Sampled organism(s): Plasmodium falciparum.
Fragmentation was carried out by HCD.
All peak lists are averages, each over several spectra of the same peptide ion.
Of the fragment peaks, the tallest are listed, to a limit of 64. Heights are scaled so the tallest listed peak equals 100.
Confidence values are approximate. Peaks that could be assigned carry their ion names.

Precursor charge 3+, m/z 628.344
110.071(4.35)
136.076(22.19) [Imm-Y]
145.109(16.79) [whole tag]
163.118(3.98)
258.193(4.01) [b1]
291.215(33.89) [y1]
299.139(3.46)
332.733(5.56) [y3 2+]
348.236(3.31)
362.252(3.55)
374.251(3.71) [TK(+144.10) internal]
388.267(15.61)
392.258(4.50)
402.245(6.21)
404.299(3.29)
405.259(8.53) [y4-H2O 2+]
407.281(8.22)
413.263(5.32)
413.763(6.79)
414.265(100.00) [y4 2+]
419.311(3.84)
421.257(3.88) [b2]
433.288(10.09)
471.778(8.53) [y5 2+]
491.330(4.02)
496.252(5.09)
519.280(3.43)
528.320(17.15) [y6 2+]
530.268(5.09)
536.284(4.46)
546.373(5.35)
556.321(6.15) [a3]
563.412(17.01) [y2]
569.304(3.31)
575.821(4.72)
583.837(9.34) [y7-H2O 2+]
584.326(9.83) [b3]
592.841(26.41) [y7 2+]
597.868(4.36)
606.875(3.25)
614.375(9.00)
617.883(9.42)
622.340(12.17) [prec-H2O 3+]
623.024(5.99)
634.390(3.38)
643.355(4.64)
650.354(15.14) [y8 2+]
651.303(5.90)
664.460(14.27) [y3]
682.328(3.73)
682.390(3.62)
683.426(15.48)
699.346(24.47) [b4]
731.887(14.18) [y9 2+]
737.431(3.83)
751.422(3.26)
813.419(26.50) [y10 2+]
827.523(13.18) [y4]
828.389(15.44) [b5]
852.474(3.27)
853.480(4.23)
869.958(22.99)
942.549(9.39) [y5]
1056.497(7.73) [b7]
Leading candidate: (+144.10)-LYYDEIDYTK(+144.10)K(+144.10) [0.99]
Calculated monoisotopic mass: 1882.0090 Da; Explained intensity: 67%; Bonds covered: 10 of 10